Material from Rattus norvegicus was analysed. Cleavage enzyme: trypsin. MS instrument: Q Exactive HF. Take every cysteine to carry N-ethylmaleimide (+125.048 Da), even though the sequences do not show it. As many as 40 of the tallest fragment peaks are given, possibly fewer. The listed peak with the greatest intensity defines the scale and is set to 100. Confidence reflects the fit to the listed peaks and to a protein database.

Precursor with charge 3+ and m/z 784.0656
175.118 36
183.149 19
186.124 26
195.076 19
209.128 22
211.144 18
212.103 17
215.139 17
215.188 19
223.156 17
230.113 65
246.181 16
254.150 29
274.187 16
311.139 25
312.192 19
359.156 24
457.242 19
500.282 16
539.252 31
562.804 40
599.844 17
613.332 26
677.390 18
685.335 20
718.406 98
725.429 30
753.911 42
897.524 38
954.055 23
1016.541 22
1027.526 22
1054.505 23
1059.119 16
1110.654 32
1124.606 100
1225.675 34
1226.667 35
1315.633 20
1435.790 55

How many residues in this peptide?
Number of residues: 21.

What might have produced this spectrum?
TQESCGIAPLTPSQSPKPEVR
Estimated confidence: 0.99

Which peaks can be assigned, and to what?
175.118 [y1], 183.149 [int(PL-CO)], 211.144 [int(PL)], 212.103 [b2-H2O], 215.139 [int(LT)], 230.113 [b2], 274.187 [y2], 312.192 [int(PLT)], 359.156 [b3], 500.282 [y4], 562.804 [y10^2], 613.332 [y11^2], 718.406 [y13^2], 725.429 [y6], 753.911 [y14^2], 1124.606 [y10], 1435.790 [y13]

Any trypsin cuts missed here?
None.

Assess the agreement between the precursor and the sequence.
m/z calculated: 784.0618. Resulting error: +4.9 ppm.

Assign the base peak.
The peak at m/z 1124.606 is the ion y10, which here means the last 10 residues (PSQSPKPEVR), charge 1+.